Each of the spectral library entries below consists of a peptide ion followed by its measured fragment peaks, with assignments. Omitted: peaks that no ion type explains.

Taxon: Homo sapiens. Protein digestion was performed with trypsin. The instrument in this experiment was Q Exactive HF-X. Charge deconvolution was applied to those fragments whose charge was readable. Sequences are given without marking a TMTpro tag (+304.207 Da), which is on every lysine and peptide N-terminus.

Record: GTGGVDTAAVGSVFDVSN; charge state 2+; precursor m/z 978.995
BEGIN PEAKS
945.497 <100> = b8-H2O,
1034.545 <97> = b9,
963.508 <67> = b8,
892.471 <48> = b7,
874.460 <43> = b7-H2O,
676.396 <32> = b5,
791.423 <29> = b6,
1133.615 <27> = b10,
220.093 <17> = y2,
305.214 <14> = intact tag,
226.119 <14> = internal-TAA-H2O,
362.171 <13> = internal-VFD,
187.108 <13> = internal-SV,
120.081 <13> = immonium F,
1259.657 <12> = b12-H2O,
577.329 <12> = b4,
263.103 <11> = internal-FD,
1016.534 <9> = b9-H2O,
864.478 <8> = a7,
244.130 <6> = internal-TAA,
203.067 <6> = y2-NH3,
648.403 <6> = a5,
449.203 <5> = internal-SVFD,
215.103 <5> = internal-VD,
362.236 <5> = b1,
463.283 <5> = b2,
520.307 <5> = b3,
159.113 <5> = internal-SV-CO,
1006.552 <5> = a9,
1190.639 <5> = b11,
935.511 <5> = a8,
1105.619 <4> = a10,
302.135 <4> = y3-NH3,
171.113 <3> = internal-AV
END PEAKS
ID confidence: 99%

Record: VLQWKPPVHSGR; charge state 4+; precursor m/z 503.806
BEGIN PEAKS
749.406 <100> = y7,
159.092 <81> = immonium W,
652.353 <72> = y6,
404.283 <69> = b1,
305.214 <67> = intact tag,
645.426 <53> = b3,
517.368 <51> = b2,
110.072 <34> = immonium H,
456.232 <25> = y4,
376.288 <18> = a1,
1263.807 <15> = b5,
555.300 <14> = y5,
319.173 <12> = y3,
732.378 <12> = y7-NH3,
228.619 <10> = y4^2+,
175.119 <9> = y1,
439.205 <7> = y4-NH3,
225.098 <7> = internal-HS,
617.432 <6> = a3,
1181.708 <6> = y8,
431.240 <5> = internal-PPVH,
334.187 <5> = internal-PVH,
1235.811 <5> = a5,
635.324 <5> = y6-NH3,
831.504 <4> = b4,
158.092 <4> = y1-NH3,
489.372 <3> = a2,
237.135 <3> = internal-VH,
634.341 <3> = y6-H2O,
731.394 <3> = y7-H2O,
294.181 <3> = internal-PPV,
1367.783 <3> = y9,
232.141 <3> = y2,
619.388 <3> = internal-WK
END PEAKS
ID confidence: 99%

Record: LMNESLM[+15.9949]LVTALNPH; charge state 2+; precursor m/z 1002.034
BEGIN PEAKS
156.077 <100> = y1,
253.130 <91> = y2,
235.119 <78> = y2-H2O,
1139.578 <52> = b7,
992.542 <48> = b6,
879.458 <45> = b5,
1075.579 <42> = b7-CH4SO,
974.531 <40> = b6-H2O,
110.072 <36> = immonium H,
861.447 <34> = b5-H2O,
792.426 <30> = b4,
418.299 <26> = b1,
1188.664 <20> = b8-CH4SO,
549.340 <14> = b2,
1252.662 <13> = b8,
663.383 <12> = b3,
1287.733 <10> = b9-CH4SO,
390.304 <8> = a1,
305.214 <8> = intact tag,
964.547 <8> = a6,
367.173 <7> = y3,
1388.781 <6> = b10-CH4SO,
1351.734 <6> = b9,
349.162 <6> = y3-H2O,
261.127 <6> = internal-LM[+15.9949],
1452.778 <5> = b10,
764.430 <5> = a4,
350.146 <5> = y3-NH3,
296.197 <4> = internal-LVT-H2O,
480.258 <4> = y4,
652.342 <3> = y6,
851.463 <3> = a5,
551.292 <3> = y5,
228.134 <3> = internal-LN,
173.092 <3> = internal-TA,
233.132 <3> = internal-LM[+15.9949]-CO,
138.066 <3> = y1-H2O,
201.124 <3> = internal-SL,
1434.763 <3> = b10-H2O,
183.113 <3> = internal-SL-H2O,
314.207 <2> = internal-LVT,
348.159 <2> = internal-SLM[+15.9949]
END PEAKS
ID confidence: 99%

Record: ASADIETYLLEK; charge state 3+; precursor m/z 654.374
BEGIN PEAKS
649.348 <100> = b4,
136.076 <85> = immonium Y,
451.320 <67> = y1,
974.512 <66> = b7-H2O,
762.432 <60> = b5,
580.363 <51> = y2,
891.475 <36> = b6,
693.447 <35> = y3,
992.522 <17> = b7,
305.214 <12> = intact tag,
562.352 <10> = y2-H2O,
806.532 <9> = y4,
376.251 <8> = b1,
237.123 <8> = internal-TY-CO,
534.321 <8> = b3,
243.134 <5> = internal-IE,
463.283 <5> = b2,
265.118 <5> = internal-TY,
1155.584 <4> = b8
END PEAKS
ID confidence: 99%